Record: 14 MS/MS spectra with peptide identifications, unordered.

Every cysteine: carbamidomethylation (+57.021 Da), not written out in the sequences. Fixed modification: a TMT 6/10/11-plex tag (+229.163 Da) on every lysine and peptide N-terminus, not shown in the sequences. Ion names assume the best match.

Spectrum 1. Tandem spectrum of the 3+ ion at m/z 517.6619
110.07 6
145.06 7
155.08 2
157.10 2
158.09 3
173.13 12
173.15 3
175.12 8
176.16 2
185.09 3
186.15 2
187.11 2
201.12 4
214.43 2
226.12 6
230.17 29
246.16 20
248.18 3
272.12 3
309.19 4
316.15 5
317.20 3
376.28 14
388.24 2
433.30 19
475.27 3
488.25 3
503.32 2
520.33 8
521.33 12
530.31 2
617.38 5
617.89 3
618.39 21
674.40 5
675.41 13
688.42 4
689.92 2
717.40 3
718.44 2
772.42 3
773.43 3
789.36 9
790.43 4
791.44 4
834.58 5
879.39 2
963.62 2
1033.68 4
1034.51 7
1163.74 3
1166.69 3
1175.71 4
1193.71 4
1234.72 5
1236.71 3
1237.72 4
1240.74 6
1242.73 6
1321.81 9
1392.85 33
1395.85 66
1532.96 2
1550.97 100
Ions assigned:
376.28,y1
834.58,y3
963.62,y4
1163.74,y6
617.89,y7(2+)
317.20,b1
388.24,b2
475.27,b3
717.40,b5
1175.71,b7
1550.97,p
230.17,intact tag
Putative peptide: SASLETKK
Estimated probability: 0.90
Runners-up: n/a
Precursor error: -0.6 ppm
Intensity explained: 32%
Taxon: Homo sapiens

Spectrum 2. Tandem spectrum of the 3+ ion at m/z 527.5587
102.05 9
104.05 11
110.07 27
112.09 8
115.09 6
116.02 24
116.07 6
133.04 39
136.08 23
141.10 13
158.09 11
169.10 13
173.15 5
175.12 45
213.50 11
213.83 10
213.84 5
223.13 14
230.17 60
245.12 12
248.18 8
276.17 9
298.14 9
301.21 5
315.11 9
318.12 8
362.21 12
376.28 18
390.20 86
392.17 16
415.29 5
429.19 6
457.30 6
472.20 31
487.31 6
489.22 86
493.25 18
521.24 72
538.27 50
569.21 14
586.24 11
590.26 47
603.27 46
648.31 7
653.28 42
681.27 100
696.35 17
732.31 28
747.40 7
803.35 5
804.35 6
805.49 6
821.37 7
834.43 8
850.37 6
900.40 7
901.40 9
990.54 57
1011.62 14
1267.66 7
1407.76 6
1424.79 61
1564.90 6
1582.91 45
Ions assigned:
175.12,y1
392.17,y3
489.22,y4
245.12,y4(2+)
603.27,y5
732.31,y6
803.35,y7
900.40,y8
390.20,b1
521.24,b2
681.27,b3
158.09,y1-NH3
318.12,y2-NH3
472.20,y4-NH3
586.24,y5-NH3
362.21,a1
493.25,a2
653.28,a3
141.10,internal PA-CO
169.10,internal PA
298.14,internal PAE
315.11,internal PGC
102.05,Imm-E
104.05,Imm-M
112.09,Imm-R-NH3
133.04,Imm-C(cam)
230.17,intact tag
Putative peptide: CMCPAENPGCR
Estimated probability: 0.99
Runners-up: n/a
Precursor error: -1.5 ppm
Intensity explained: 58%
Taxon: Homo sapiens

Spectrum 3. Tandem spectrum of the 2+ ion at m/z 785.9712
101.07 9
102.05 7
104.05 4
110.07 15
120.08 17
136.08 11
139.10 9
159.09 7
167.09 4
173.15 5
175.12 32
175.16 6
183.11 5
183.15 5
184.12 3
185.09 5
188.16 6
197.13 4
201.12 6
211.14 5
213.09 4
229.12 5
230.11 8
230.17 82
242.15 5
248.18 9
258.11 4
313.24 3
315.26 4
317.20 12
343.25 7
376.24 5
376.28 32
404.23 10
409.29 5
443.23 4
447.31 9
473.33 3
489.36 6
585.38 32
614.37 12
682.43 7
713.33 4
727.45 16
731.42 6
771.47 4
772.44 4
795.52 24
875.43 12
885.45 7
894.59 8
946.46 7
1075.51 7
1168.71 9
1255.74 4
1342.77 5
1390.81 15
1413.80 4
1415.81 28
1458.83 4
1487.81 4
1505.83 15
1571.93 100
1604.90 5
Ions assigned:
175.12,y1
317.20,b1
404.23,b2
614.37,b4
727.45,b5
376.24,a2
101.07,Imm-Q
230.17,intact tag
Putative peptide: SSPIIIQLLSDR
Estimated probability: 0.90
Runners-up: n/a
Precursor error: -0.9 ppm
Intensity explained: 25%
Taxon: Homo sapiens

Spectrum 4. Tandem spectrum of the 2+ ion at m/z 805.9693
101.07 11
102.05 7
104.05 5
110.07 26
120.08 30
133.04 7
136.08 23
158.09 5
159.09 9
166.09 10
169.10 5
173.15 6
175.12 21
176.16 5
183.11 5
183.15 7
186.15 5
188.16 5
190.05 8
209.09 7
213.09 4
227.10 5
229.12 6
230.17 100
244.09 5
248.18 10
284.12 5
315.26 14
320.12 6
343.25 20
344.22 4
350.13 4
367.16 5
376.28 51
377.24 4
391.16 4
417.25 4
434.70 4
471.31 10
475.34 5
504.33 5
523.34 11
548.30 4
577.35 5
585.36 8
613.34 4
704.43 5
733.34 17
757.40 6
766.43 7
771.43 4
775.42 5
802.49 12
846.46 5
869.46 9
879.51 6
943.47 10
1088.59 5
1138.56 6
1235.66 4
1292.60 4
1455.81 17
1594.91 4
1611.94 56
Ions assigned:
376.28,y1
523.34,y2
766.43,y4
879.51,y5
343.25,b1
471.31,b2
585.36,b3
1088.59,b7
1235.66,b8
315.26,a1
391.16,internal NEF
101.07,Imm-Q
102.05,Imm-E
120.08,Imm-F
230.17,intact tag
Putative peptide: IQNFLNEFK
Estimated probability: 0.99
Runners-up: n/a
Precursor error: +0.4 ppm
Intensity explained: 42%
Taxon: Homo sapiens

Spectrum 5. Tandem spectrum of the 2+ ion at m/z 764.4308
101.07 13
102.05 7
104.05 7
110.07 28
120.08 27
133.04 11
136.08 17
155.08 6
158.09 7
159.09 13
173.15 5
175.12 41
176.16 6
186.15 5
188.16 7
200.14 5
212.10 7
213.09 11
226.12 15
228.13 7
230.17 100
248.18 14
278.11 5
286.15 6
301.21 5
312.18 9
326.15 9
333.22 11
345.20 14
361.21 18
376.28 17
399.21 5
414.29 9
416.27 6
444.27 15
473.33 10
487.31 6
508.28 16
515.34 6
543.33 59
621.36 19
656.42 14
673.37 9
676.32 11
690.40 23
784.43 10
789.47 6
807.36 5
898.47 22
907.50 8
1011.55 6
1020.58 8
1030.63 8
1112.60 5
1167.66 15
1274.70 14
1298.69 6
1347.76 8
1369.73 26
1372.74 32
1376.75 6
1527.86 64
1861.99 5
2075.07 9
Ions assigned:
175.12,y1
907.50,y7
1020.58,y8
1167.66,y9
361.21,b1
508.28,b2
621.36,b3
784.43,b4
898.47,b5
1011.55,b6
1112.60,b7
158.09,y1-NH3
286.15,y2-NH3
333.22,a1
1527.86,p
101.07,Imm-Q
104.05,Imm-M
120.08,Imm-F
136.08,Imm-Y
230.17,intact tag
Putative peptide: MFLYNLTLQR
Estimated probability: 0.99
Runners-up: n/a
Precursor error: -0.8 ppm
Intensity explained: 45%
Taxon: Homo sapiens

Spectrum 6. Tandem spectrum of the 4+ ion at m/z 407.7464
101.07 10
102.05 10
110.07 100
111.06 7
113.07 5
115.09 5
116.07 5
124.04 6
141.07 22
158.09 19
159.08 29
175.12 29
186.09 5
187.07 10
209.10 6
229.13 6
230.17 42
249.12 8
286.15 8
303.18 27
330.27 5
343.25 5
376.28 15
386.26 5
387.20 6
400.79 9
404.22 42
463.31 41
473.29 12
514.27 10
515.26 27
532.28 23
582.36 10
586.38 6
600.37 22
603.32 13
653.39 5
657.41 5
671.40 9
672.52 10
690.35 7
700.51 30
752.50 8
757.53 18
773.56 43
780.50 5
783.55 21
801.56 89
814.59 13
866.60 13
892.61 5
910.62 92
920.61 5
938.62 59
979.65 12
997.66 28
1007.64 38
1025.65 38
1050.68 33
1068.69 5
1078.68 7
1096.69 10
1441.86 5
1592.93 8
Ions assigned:
175.12,y1
303.18,y3
404.22,y4
532.28,y5
603.32,y6
690.35,y7
343.25,b1
700.51,b2
801.56,b3
938.62,b4
1025.65,b5
1096.69,b6
158.09,y1-NH3
229.13,y2-NH3
286.15,y3-NH3
387.20,y4-NH3
514.27,y5-H2O
515.26,y5-NH3
783.55,b3-H2O
920.61,b4-H2O
1007.64,b5-H2O
1078.68,b6-H2O
672.52,a2
773.56,a3
910.62,a4
997.66,a5
1068.69,a6
141.07,internal SA-H2O
159.08,internal SA
101.07,Imm-Q
110.07,Imm-H
230.17,intact tag
Putative peptide: LKTHSAQTGAR
Estimated probability: 0.99
Runners-up: n/a
Precursor error: -0.4 ppm
Intensity explained: 73%
Taxon: Homo sapiens

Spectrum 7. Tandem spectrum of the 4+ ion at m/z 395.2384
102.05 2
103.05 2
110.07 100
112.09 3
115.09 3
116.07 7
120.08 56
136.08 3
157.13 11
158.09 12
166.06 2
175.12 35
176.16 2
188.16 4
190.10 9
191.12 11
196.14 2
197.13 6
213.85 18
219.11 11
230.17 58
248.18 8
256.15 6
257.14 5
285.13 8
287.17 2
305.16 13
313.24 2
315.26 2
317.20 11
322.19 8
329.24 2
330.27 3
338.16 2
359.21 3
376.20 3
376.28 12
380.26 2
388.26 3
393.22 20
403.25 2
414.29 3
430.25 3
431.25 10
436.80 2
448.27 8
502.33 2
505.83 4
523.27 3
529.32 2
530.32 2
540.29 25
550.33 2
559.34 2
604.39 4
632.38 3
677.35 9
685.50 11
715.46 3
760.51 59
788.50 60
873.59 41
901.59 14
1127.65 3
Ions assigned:
175.12,y1
322.19,y2
393.22,y3
540.29,y4
677.35,y5
317.20,b1
431.25,b2
788.50,b3
901.59,b4
158.09,y1-NH3
305.16,y2-NH3
376.20,y3-NH3
523.27,y4-NH3
403.25,a2
760.51,a3
873.59,a4
191.12,internal FA-CO
219.11,internal FA
257.14,internal HF-CO
285.13,internal HF
110.07,Imm-H
112.09,Imm-R-NH3
120.08,Imm-F
230.17,intact tag
Putative peptide: SNKLHFAFR
Estimated probability: 0.99
Runners-up: n/a
Precursor error: +0.1 ppm
Intensity explained: 77%
Taxon: Homo sapiens

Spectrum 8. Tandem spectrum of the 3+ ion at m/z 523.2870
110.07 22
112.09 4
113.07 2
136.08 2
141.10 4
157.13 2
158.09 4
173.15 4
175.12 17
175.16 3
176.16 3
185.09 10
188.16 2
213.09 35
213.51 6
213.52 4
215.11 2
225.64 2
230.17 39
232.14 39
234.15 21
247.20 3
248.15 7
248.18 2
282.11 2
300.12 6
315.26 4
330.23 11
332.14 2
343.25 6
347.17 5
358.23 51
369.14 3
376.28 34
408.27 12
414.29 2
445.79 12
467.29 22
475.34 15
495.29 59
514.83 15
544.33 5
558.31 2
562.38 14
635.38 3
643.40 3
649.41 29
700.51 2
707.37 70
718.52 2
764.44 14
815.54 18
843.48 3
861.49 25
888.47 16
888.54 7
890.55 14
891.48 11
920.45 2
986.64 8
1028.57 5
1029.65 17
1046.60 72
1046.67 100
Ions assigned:
376.28,y1
475.34,y2
562.38,y3
649.41,y4
764.44,y5
861.49,y6
358.23,b1
495.29,b2
248.15,b2(2+)
707.37,b4
843.48,y6-H2O
330.23,a1
467.29,a2
282.11,internal PDS-H2O
300.12,internal PDS
110.07,Imm-H
230.17,intact tag
Putative peptide: QHPDPDSSVK
Estimated probability: 0.99
Runners-up: n/a
Precursor error: -1.0 ppm
Intensity explained: 45%
Taxon: Homo sapiens

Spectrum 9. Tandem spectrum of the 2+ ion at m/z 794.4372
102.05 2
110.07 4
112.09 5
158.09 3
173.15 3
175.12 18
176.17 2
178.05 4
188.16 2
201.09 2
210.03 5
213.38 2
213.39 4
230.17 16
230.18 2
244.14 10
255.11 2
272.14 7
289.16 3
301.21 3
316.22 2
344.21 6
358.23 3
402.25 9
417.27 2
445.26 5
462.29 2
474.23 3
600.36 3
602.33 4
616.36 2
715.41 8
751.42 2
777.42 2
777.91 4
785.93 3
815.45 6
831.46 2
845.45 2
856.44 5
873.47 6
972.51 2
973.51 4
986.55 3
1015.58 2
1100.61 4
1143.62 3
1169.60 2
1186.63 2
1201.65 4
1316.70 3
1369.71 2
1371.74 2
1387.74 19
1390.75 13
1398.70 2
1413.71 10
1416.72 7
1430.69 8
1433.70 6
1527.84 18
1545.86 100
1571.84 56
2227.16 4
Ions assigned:
175.12,y1
402.25,y3
602.33,y5
715.41,y6
301.21,b1
873.47,b6
986.55,b7
1186.63,b9
158.09,y1-NH3
856.44,b6-NH3
1169.60,b9-NH3
102.05,Imm-E
112.09,Imm-R-NH3
230.17,intact tag
Putative peptide: ADAETRLAEVQR
Estimated probability: 0.90
Runners-up: n/a
Precursor error: +1.2 ppm
Intensity explained: 19%
Taxon: Homo sapiens

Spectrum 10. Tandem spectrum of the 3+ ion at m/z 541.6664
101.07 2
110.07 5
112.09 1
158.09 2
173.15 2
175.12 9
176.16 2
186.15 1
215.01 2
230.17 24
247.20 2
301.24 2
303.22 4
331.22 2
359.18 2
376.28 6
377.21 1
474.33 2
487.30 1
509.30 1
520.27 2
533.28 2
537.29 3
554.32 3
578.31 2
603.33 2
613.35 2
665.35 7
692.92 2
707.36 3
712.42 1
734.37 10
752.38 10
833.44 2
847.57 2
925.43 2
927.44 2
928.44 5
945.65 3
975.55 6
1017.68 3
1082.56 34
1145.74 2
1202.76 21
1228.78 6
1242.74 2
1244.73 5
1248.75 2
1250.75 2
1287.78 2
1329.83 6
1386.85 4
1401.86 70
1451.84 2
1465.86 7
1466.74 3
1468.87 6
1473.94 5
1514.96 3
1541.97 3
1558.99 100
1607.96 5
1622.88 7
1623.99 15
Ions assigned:
376.28,y1
847.57,y3
1017.68,y5
1145.74,y6
331.22,b1
1228.78,y7-CH4SO
613.35,b4-CH4SO
712.42,b5-CH4SO
303.22,a1
578.31,a3
101.07,Imm-Q
230.17,intact tag
Putative peptide: TM[Oxidation]QAVNKK
Estimated probability: 0.90
Runners-up: n/a
Precursor error: -1.2 ppm
Intensity explained: 12%
Taxon: Homo sapiens

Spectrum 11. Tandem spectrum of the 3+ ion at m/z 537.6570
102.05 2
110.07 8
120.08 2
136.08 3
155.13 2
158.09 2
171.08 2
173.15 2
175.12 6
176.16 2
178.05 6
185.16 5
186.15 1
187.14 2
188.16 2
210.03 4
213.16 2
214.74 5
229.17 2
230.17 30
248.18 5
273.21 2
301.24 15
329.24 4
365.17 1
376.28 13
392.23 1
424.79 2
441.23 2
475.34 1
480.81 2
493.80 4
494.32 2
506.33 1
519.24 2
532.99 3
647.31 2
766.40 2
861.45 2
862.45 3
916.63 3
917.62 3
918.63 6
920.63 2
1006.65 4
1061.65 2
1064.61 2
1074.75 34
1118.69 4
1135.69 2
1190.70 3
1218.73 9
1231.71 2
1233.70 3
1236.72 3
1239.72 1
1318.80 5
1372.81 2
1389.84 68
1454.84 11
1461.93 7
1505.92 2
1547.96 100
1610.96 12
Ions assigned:
376.28,y1
1006.65,y4
1135.69,y5
329.24,b1
1118.69,y5-NH3
1218.73,y6-CH4SO
301.24,a1
1610.96,p
102.05,Imm-E
230.17,intact tag
Putative peptide: VM[Oxidation]ECLKK
Estimated probability: 0.90
Runners-up: n/a
Precursor error: -0.8 ppm
Intensity explained: 21%
Taxon: Homo sapiens

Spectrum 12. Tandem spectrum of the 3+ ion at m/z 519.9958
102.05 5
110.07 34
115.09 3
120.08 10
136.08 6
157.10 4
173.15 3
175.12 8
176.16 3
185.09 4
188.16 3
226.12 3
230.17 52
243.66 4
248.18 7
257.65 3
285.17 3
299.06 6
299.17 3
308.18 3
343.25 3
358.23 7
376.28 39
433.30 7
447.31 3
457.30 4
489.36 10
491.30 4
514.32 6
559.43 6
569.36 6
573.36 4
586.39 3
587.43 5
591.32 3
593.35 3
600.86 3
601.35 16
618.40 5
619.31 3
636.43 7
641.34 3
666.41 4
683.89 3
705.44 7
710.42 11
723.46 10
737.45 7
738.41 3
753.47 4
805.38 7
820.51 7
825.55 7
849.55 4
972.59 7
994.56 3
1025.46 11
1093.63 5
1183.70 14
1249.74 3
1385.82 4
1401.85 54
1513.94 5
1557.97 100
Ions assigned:
376.28,y1
491.30,y2
705.44,y4
972.59,y7
343.25,b1
586.39,b3
569.36,b3-NH3
666.41,b4-NH3
737.45,b5-NH3
514.32,p-NH3(3+)
1557.97,p
230.17,intact tag
Putative peptide: LSRPAVITDK
Estimated probability: 0.90
Runners-up: n/a
Precursor error: -0.0 ppm
Intensity explained: 40%
Taxon: Homo sapiens

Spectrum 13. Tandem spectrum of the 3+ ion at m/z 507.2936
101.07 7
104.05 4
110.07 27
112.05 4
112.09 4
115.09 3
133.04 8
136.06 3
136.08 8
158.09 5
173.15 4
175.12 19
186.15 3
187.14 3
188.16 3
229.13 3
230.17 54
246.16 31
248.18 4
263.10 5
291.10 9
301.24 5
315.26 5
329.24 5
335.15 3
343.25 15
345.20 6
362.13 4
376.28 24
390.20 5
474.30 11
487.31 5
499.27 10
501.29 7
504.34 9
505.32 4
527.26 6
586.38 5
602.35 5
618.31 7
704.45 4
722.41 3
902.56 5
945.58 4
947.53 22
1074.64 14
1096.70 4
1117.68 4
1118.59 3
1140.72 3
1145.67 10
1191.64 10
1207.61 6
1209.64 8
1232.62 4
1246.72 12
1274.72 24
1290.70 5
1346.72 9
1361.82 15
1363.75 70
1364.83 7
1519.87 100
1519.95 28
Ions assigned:
175.12,y1
246.16,y2
902.56,y6
1191.64,y8
329.24,b1
618.31,b3
1074.64,b5
1145.67,b6
1274.72,b7
158.09,y1-NH3
229.13,y2-NH3
301.24,a1
1117.68,a6
1246.72,a7
501.29,p-H2O(3+)
1519.87,p
112.09,Imm-R-NH3
133.04,Imm-C(cam)
230.17,intact tag
Putative peptide: VCEVKAEAR
Estimated probability: 0.99
Runners-up: n/a
Precursor error: -0.3 ppm
Intensity explained: 45%
Taxon: Homo sapiens

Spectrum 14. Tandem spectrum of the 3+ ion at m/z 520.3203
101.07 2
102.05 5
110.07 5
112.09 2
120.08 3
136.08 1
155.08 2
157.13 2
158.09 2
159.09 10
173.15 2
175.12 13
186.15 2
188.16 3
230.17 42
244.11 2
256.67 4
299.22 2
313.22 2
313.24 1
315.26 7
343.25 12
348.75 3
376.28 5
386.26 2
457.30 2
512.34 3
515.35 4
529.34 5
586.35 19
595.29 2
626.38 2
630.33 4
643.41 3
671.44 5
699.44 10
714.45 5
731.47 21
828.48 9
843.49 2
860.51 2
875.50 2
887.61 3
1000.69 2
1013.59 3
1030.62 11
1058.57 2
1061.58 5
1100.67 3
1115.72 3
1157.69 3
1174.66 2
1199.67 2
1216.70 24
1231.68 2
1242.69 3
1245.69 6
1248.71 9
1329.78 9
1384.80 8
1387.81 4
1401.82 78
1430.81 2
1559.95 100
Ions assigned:
175.12,y1
731.47,y4
860.51,y5
1030.62,y7
1216.70,y8
343.25,b1
529.34,b2
586.35,b3
699.44,b4
828.48,b5
158.09,y1-NH3
515.35,y2-NH3
643.41,y3-NH3
714.45,y4-NH3
843.49,y5-NH3
1013.59,y7-NH3
1199.67,y8-NH3
315.26,a1
671.44,a4
101.07,Imm-Q
102.05,Imm-E
112.09,Imm-R-NH3
159.09,Imm-W
230.17,intact tag
Putative peptide: LWGLEAQKR
Estimated probability: 0.99
Runners-up: n/a
Precursor error: -0.4 ppm
Intensity explained: 42%
Taxon: Homo sapiens

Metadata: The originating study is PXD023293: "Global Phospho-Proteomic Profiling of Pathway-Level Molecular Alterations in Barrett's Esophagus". Sampled organism(s): Homo sapiens. Protease used: trypsin. The mass spectrometer used for acquisition was Q Exactive HF-X. The peak lists were processed by MaxQuant, which moves fragments of known charge to their 1+ m/z.